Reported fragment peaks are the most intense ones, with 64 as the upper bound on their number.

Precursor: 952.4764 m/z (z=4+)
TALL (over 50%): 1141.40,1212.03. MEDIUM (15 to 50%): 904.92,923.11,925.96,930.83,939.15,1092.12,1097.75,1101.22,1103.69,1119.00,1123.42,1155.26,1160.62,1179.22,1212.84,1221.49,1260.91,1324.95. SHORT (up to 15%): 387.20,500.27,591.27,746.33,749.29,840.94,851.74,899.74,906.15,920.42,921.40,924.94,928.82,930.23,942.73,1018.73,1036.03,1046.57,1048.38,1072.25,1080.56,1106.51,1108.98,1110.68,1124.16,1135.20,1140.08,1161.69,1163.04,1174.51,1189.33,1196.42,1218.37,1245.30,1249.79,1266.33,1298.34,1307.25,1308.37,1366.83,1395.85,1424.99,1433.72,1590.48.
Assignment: HLVDEPQNLIKQNC[+47.9847]DQFEKLGEYGFQNALIVR - toss-up
Measured neutral mass: 3805.876 Da
Marked peaks:
387.20,y3 +IVR
500.27,y4 +L
1366.83,y12
942.73,y16(2+)
1196.42,y20(2+)
1260.91,y21(2+) +Q
1324.95,y22(2+) +K
921.40,y23(3+) +I
1072.25,y27(3+)
1046.57,b9
1036.03,b17(2+)
1221.49,b20(2+) +EKL
1249.79,b21(2+) +G
1395.85,b23(2+) +EY
1212.03,b31(3+) or b20-H2O(2+)

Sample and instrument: The sample material stems from Staphylococcus aureus. Digestion was done with trypsin. Acquired on LTQ Orbitrap Elite with CID. Fragment masses are of low resolution, good to about 0.5 m/z.